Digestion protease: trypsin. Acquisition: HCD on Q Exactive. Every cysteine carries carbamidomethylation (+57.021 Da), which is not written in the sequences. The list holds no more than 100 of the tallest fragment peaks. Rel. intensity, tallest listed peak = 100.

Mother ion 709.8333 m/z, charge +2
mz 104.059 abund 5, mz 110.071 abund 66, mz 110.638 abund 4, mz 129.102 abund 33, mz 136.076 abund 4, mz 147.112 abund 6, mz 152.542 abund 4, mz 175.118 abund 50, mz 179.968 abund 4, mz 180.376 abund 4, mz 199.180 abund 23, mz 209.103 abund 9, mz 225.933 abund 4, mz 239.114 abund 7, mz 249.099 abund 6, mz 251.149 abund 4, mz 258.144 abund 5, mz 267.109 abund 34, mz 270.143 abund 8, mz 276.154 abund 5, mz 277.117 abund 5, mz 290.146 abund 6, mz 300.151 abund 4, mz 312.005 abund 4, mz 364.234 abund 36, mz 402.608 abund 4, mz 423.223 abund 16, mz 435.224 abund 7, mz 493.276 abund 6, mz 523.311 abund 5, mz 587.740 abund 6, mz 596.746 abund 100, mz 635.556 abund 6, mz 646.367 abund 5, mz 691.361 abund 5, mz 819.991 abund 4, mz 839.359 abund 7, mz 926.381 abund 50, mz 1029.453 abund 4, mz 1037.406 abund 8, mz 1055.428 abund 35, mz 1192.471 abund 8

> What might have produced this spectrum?
IIHESGFSEEDR, 99%

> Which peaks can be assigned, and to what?
* 110.071 = immonium H
* 175.118 = y1
* 199.180 = a2
* 239.114 = internal-HE-CO
* 249.099 = internal-HE-H2O
* 251.149 = internal-IH
* 267.109 = internal-HE
* 290.146 = y2
* 364.234 = b3
* 493.276 = b4
* 587.740 = y10-H2O++
* 596.746 = y10++
* 839.359 = y7
* 926.381 = y8
* 1055.428 = y9

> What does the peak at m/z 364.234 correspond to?
The peak at m/z 364.234 comes from b3, that is, the first 3 residues (IIH), charge 1+.

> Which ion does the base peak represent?
What appears at m/z 596.746 is y10++, namely the last 10 residues (HESGFSEEDR), charge 2+.

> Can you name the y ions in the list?
y1, y2, y7, y8, y9 and y10.

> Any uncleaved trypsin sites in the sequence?
No, none.